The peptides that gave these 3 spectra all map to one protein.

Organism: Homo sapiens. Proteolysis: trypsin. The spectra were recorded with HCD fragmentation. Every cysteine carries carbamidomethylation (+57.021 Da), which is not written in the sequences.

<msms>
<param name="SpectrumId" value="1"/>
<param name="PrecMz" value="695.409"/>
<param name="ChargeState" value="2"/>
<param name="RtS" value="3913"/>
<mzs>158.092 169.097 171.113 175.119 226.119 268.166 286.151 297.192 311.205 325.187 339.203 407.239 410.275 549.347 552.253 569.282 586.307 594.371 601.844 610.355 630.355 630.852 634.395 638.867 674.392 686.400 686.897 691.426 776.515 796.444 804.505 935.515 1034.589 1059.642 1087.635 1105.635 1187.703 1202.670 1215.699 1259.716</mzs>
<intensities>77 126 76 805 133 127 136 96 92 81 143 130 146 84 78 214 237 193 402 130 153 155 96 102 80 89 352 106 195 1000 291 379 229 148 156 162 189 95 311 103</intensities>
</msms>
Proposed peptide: LGPAVRPLPWQR (99%)
Identified fragments:
158.09 → y1-NH3+
169.10 → int(PA)
171.11 → b2+
175.12 → y1+
226.12 → int(GPA)
268.17 → b3+
286.15 → y2-NH3+
311.21 → a4+
325.19 → int(GPAV)
339.20 → b4+
569.28 → y4-NH3+
586.31 → y4+
594.37 → b6+
601.84 → y10-NH3++
610.36 → y10++
630.36 → y11-NH3++
630.85 → y11-NH3++ isotope
638.87 → y11++
674.39 → b7-NH3+
686.40 → precursor-H2O++
686.90 → precursor-NH3++
691.43 → b7+
776.52 → a8+
796.44 → y6+
804.51 → b8+
935.52 → y7-NH3+
1034.59 → y8-NH3+
1059.64 → a10+
1087.64 → b10+
1105.64 → y9-NH3+
1187.70 → a11+
1202.67 → y10-NH3+
1215.70 → b11+

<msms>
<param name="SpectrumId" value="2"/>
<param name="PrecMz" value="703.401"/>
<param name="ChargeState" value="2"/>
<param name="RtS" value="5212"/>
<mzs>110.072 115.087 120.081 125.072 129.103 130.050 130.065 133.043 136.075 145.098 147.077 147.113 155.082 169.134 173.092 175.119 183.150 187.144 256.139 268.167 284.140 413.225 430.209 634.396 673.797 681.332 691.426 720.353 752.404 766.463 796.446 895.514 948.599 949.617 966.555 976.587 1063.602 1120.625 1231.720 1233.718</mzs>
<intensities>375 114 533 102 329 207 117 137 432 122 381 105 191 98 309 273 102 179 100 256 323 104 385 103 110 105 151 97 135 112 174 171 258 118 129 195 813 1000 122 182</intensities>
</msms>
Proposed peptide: ATLGPAVRPLPWQ (99%)
Identified fragments:
130.05 → y1-NH3+
145.10 → a2+
147.08 → y1+
155.08 → b2-H2O+
173.09 → b2+
268.17 → b3-H2O+
284.14 → int(PW)
430.21 → y3+
766.46 → b8+
796.45 → y6+
895.51 → y7+
948.60 → a10+
966.56 → y8+
976.59 → b10+
1063.60 → y9+
1120.63 → y10+
1233.72 → y11+

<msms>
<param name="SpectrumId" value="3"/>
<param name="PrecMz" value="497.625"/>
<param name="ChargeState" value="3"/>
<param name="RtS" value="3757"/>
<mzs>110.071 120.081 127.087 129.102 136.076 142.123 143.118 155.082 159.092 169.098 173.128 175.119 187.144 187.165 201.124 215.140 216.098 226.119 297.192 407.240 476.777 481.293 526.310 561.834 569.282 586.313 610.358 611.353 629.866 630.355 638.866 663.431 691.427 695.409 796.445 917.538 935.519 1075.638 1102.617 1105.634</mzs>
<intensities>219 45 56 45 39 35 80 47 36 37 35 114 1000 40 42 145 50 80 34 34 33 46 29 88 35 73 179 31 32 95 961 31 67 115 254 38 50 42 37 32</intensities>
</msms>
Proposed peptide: TLGPAVRPLPWQR (99%)
Identified fragments:
127.09 → int(GP-CO)
155.08 → int(GP)
159.09 → imm. W
169.10 → int(PA)
175.12 → y1+
187.14 → a2+
215.14 → b2+
226.12 → int(GPA)
407.24 → y10+++
476.78 → y7++
526.31 → y8++
561.83 → y9++
569.28 → y4-NH3+
586.31 → y4+
610.36 → y10++
630.36 → y11-NH3++
638.87 → y11++
695.41 → b7+
796.45 → y6+
935.52 → y7-NH3+
1105.63 → y9-NH3+

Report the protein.
Complement factor D (CFD, P00746).

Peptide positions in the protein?
ATLGPAVRPLPWQ (124-136), TLGPAVRPLPWQR (125-137), LGPAVRPLPWQR (126-137).

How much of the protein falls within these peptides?
6% of the protein: 14 of 253 residues.